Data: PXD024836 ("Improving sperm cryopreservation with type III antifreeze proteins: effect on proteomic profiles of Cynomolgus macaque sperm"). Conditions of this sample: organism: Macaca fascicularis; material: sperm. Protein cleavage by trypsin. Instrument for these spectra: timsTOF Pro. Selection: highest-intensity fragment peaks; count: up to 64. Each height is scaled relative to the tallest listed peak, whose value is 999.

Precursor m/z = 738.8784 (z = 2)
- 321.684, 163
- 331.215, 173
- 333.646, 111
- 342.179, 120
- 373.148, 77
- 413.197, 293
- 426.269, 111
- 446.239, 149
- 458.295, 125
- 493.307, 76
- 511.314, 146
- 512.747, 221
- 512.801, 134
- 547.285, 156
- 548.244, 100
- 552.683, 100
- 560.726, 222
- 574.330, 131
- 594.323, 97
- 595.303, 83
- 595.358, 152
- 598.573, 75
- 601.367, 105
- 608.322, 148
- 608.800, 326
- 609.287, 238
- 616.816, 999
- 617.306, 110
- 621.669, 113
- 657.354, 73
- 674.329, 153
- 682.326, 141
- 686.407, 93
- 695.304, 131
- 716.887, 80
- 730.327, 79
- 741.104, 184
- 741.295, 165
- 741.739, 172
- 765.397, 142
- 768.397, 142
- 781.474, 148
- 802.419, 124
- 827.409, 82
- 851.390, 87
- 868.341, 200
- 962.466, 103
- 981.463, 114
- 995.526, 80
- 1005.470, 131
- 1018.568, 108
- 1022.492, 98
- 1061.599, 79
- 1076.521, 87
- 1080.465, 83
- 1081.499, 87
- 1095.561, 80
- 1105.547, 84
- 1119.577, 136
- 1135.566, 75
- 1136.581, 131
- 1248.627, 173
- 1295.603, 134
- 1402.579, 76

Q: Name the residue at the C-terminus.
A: Arginine, written R.

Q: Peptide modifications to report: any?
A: None to report.

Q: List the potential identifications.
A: LMPLFQAETDRR
Confidence: 0.99
Other candidates: none in contention

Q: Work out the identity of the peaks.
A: y2+ +RR = 331.215, y3+ +D = 446.239, y4+ +T = 547.285, y8+ = 1022.492, y9+ +L = 1135.566, y10++ +P = 616.816, y11++ +M = 682.326, b3+ +LMP = 342.179, y6-NH3+ = 730.327, y8-NH3+ = 1005.470

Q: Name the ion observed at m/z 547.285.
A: The peak at m/z 547.285 is assigned to y4+, which represents the last 4 residues (TDRR), charge 1+.

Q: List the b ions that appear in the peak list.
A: b3.

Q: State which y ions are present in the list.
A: y2, y3, y4, y8, y9, y10 and y11.